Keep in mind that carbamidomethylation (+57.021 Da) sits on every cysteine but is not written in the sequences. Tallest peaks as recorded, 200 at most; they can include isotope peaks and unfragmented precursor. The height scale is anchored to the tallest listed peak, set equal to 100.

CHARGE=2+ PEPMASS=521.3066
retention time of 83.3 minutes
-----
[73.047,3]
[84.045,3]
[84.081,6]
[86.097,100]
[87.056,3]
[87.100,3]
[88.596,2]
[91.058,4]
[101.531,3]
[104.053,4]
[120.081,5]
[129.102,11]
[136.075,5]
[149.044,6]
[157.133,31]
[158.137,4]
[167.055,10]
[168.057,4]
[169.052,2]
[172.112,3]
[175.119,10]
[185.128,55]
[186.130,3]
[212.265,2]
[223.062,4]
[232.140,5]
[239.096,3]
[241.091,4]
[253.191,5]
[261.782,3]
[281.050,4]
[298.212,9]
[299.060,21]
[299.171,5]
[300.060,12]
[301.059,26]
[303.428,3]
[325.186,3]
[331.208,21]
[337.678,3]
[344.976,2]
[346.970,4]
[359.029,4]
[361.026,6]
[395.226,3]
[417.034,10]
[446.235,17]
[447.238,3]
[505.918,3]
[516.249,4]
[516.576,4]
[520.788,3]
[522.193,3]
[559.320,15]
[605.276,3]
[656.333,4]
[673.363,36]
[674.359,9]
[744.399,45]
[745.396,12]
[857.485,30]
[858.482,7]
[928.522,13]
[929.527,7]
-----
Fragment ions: 175.119 y1 +R, 232.140 y2 +G, 331.208 y3 +V, 446.235 y4 +D, 559.320 y5 +L, 673.363 y6 +N, 744.399 y7 +A, 857.485 y8 +L, 928.522 y9 +A, 185.128 b2 +IA, 298.212 b3 +L, 656.333 y6-NH3, 157.133 a2, 299.171 internal LAN, 86.097 Imm-L/I, 87.056 Imm-N, 87.100 Imm-L/I iso1, 158.137 a2 iso1, 186.130 b2 iso1, 447.238 y4 iso1, 745.396 y7 iso1, 858.482 y8 iso1, 929.527 y9 iso1
Interpretation: IALANLDVGR (confidence 99%)
PTMs: none
Theoretical neutral mass: 1040.5978 Da
Protein match: Short chain acyl-CoA dehydrogenase (BATR1942_10380, A0ABN3ZBW4)
Location: 232-241
Measured neutral mass: 1040.599 Da
Order not shown by the fragments: none

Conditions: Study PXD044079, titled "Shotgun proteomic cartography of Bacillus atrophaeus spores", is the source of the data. This one is from Bacillus atrophaeus ATCC 9372. Sample conditions: strain: ATCC 9372; material: spores; extract: SDS-PAGE single band, trypsin digest. Digestion: trypsin. Instrument: Q Exactive HF.